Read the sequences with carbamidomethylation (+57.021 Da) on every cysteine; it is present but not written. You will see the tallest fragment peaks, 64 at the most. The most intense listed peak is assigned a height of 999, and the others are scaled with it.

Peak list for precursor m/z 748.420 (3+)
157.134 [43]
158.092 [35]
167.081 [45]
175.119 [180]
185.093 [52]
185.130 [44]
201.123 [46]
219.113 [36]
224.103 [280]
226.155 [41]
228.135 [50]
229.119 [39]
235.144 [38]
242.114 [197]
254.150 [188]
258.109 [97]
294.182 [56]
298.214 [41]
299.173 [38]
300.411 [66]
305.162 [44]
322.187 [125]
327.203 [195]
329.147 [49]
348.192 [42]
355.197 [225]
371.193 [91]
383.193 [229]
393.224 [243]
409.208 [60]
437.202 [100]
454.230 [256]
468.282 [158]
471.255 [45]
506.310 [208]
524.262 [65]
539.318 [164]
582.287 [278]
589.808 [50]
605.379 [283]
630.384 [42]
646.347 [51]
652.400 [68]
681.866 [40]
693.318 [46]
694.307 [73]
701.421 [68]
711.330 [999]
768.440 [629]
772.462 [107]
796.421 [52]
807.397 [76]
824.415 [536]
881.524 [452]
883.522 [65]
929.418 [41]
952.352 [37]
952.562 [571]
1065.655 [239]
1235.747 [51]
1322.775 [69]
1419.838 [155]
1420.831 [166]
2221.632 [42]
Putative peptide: [Delta:H(2)C(2)]-LNEAQEIPSGLLALYVLAFR
Confidence in the match: more likely than not
Fragment assignments: {"157.13": "int(LA-CO)", "158.09": "y1-NH3", "167.08": "int(PS-H2O)", "175.12": "y1", "185.09": "int(PS)", "185.13": "int(LA)", "219.11": "int(AF)", "224.10": "int(PSG-H2O)", "226.16": "a2", "242.11": "int(PSG)", "254.15": "b2", "258.11": "int(QE)", "298.21": "int(LLA)", "305.16": "y2-NH3", "322.19": "y2", "329.15": "int(EAQ)", "348.19": "int(ALY)", "355.20": "a3", "371.19": "int(QEI)", "383.19": "b3", "393.22": "y3", "437.20": "b4-NH3", "454.23": "b4", "468.28": "int(PSGLL)", "506.31": "y4", "539.32": "int(PSGLLA)", "582.29": "b5", "605.38": "y5", "693.32": "b6-H2O", "694.31": "b6-NH3", "701.42": "y13-H2O++", "711.33": "b6", "768.44": "y6", "796.42": "a7", "824.42": "b7", "881.52": "y7", "952.56": "y8", "1065.66": "y9", "1235.75": "y11", "1322.78": "y12", "1419.84": "y13", "1420.83": "y13 13C"}

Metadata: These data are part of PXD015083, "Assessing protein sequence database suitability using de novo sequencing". Sample details: organism: Leucoraja erinacea (little skate); material: ampullae of Lorenzini hydrogel; extract: tryptic digest, MCX solid phase extraction. Enzyme used for proteolysis: trypsin. Note that fragmentation was by HCD.